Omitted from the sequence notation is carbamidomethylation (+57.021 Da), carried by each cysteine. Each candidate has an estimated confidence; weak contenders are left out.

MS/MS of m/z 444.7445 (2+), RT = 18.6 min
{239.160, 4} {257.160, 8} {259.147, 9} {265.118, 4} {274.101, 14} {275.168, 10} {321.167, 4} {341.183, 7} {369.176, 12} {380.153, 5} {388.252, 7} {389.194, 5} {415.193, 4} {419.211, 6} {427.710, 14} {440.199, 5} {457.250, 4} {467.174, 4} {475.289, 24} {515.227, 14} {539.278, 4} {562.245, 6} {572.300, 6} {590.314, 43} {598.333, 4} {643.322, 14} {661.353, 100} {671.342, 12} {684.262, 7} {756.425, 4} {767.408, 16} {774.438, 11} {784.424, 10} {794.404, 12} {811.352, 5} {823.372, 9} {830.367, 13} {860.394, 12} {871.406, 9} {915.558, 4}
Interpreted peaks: 275.168 (y2 +QK), 388.252 (y3 +I), 475.289 (y4 +S), 590.314 (y5 +D), 661.353 (y6 +A), 774.438 (y7 +L), 257.160 (y2-H2O), 572.300 (y5-H2O), 756.425 (y7-H2O), 274.101 (ADS internal)
Suggested sequence: NLADSIQK - 0.99
Modifications: none
Monoisotopic mass: 887.4712 Da
Precursor mass error: +3.6 ppm
Bonds covered: 6 of 7
Protein's organism: Flavobacterium johnsoniae
Residues the ladder does not order: Q7-K8

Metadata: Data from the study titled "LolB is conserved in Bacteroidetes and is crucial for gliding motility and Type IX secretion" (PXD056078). The sample derives from Flavobacterium johnsoniae. Proteolytic enzyme: trypsin. MS used: timsTOF Pro.